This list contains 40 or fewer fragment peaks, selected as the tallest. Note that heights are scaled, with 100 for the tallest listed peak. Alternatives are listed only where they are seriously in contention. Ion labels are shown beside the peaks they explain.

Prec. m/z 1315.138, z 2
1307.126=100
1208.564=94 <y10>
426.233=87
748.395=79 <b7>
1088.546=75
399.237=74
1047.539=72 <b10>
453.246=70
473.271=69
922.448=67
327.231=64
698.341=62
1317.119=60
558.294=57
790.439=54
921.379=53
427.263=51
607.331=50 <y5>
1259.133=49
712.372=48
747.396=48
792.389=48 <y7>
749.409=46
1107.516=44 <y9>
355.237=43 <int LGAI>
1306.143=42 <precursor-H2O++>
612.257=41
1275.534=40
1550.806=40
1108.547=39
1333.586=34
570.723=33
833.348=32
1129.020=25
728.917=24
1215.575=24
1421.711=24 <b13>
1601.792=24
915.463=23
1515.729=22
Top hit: TQ[+0.9840]LGAIYIDASC[+71.0371]LTWEGQQFQGK
ID confidence: low
Other contenders: TQLGAIYIDASC[+71.0371]LTWEGQQFQGK selected as M+1, very low
The extra dalton could be deamidation or an isotope peak.
Measured neutral mass: 2628.261 Da

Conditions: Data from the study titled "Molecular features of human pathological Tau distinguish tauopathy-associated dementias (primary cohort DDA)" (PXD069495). The material is from Homo sapiens. The sample: material: cerebral cortex; clinical group: Alzheimer disease; extract: sarkosyl-insoluble fraction. Digested with trypsin. The peptides were measured on timsTOF Pro.